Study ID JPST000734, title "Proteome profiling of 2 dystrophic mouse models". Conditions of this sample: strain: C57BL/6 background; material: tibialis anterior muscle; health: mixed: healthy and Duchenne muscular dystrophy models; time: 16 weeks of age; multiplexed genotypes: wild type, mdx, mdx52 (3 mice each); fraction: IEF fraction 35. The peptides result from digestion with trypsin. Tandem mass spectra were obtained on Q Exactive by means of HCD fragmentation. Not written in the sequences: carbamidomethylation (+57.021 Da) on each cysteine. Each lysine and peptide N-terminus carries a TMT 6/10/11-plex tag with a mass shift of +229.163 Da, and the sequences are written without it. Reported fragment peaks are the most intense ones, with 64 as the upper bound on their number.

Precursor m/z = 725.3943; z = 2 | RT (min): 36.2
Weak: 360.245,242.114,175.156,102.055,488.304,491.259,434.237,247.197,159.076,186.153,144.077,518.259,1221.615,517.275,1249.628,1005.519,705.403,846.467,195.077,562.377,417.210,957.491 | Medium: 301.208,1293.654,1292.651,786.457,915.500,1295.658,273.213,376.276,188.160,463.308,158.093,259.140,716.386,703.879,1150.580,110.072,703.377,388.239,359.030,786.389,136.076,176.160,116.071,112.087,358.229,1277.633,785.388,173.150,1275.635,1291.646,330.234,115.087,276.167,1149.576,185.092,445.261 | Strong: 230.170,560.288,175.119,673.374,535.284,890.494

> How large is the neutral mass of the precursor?
Neutral mass: 1448.774 Da; formula: (m/z − 1.00728) × 2.

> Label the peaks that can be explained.
230.17 = cleaved tag; 560.29 = b4; 175.12 = y1; 673.37 = b5; 535.28 = y5; 890.49 = y8; 301.21 = b1; 786.46 = b6; 915.50 = b7; 273.21 = a1; 158.09 = y1-NH3; 259.14 = y2-NH3; 716.39 = precursor-H2O++; 388.24 = b2; 112.09 = Imm-R-NH3; 276.17 = y2; 1149.58 = y11; 445.26 = b3; 360.25 = a2; 102.06 = Imm-E; 434.24 = y4; 159.08 = TG internal; 518.26 = y5-NH3; 517.28 = y5-H2O; 1005.52 = y9; 417.21 = y4-NH3

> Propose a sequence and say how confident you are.
ASGDLLETGTTR
Est. probability: 99%
Competing matches: none found

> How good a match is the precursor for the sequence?
The computed m/z is 725.3910; the error is therefore +4.6 ppm.